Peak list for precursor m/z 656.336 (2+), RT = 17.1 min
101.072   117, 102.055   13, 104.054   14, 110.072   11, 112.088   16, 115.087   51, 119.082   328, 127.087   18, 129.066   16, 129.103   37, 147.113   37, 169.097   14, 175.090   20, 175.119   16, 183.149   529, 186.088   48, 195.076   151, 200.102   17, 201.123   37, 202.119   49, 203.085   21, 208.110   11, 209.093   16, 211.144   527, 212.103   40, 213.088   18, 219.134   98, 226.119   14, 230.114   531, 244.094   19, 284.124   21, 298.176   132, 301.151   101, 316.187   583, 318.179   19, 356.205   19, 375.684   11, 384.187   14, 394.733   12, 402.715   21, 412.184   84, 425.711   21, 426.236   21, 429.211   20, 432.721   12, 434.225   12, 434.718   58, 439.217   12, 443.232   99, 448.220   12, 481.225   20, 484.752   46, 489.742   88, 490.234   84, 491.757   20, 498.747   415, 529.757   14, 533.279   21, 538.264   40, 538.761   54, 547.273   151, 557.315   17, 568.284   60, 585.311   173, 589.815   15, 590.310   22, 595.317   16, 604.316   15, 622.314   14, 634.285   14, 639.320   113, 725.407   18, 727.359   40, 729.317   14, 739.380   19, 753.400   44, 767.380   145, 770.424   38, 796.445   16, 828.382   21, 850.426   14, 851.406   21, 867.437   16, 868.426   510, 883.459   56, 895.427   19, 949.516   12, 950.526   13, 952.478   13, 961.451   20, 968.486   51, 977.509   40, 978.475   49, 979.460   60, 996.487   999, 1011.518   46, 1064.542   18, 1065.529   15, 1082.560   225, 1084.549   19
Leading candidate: TQAQRPADQPLS (prob. 99%)
Matched intensity: 78%; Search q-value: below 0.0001; Protein: Protein-export protein SecB (secB, A1B5S4); Organism: Paracoccus denitrificans
Fragment ions:
immonium Q 101.072
immonium R-NH3 112.088
internal PA 169.097
internal PL-CO 183.149
internal QA 200.102
y2-H2O 201.123
a2 202.119
internal PL 211.144
b2-H2O 212.103
b2-NH3 213.088
y2 219.134
internal QP 226.119
b2 230.114
internal DQ 244.094
b3-NH3 284.124
y3-H2O 298.176
b3 301.151
y3 316.187
internal AQR 356.205
b4-NH3 412.184
b8-H2O++ 425.711
y4-H2O 426.236
b4 429.211
b8++ 434.718
b9-H2O++ 489.742
b9-NH3++ 490.234
b9++ 498.747
b10-H2O++ 538.264
b10-NH3++ 538.761
b10++ 547.273
a5 557.315
b5-NH3 568.284
b5 585.311
a7 725.407
y7 727.359
b7 753.400
b8-NH3 851.406
b8 868.426
y8 883.459
a9 968.486
b9-H2O 978.475
b9-NH3 979.460
b9 996.487
y9 1011.518
y10-H2O 1064.542
y10-NH3 1065.529
y10 1082.560

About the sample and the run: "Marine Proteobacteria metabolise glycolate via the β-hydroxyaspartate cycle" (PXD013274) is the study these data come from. Taxonomy: Paracoccus denitrificans PD1222. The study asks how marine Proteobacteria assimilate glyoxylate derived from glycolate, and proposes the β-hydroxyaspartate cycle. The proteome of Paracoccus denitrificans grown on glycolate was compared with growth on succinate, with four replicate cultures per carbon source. Sample details: strain: PD1222; material: cells; time: mid-exponential phase; extract: SDS lysate, tryptic peptides (SP3). Protease: trypsin. Acquisition instrument: Q Exactive.